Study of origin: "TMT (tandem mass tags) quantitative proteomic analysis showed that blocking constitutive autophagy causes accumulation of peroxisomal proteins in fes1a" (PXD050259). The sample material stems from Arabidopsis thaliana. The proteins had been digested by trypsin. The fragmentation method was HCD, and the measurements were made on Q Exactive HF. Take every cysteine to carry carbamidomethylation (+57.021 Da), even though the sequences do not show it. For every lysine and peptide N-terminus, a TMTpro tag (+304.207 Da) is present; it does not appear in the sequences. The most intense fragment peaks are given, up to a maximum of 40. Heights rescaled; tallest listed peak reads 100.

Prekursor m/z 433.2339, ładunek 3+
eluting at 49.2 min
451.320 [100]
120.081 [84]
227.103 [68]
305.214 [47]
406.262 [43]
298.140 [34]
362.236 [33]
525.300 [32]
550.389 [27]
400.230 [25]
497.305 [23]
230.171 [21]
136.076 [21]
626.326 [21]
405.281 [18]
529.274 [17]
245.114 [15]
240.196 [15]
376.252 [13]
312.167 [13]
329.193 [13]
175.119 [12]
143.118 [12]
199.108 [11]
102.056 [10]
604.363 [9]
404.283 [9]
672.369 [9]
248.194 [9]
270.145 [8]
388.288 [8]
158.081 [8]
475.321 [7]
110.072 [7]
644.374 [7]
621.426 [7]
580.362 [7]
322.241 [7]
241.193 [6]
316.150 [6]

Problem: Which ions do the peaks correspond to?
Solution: {"immonium F": 120.081, "whole tag": 305.214, "int PEA": 298.140, "b1": 362.236, "b2": 525.300, "y4": 400.230, "a2": 497.305, "immonium Y": 136.076, "y6": 626.326, "y5": 529.274, "y3-NH3": 312.167, "y3": 329.193, "y1": 175.119, "immonium E": 102.056, "b3": 672.369, "a3": 644.374}

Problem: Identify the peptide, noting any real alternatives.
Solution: GYFPEAPGR
Estimated confidence: 99%

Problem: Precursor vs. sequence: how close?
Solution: Calculated m/z: 433.2335; error: +0.9 ppm.

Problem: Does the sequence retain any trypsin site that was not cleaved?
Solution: The peptide contains none.

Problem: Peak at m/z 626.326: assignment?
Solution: Identity of m/z 626.326: y6 - the last 6 residues (PEAPGR), charge 1+.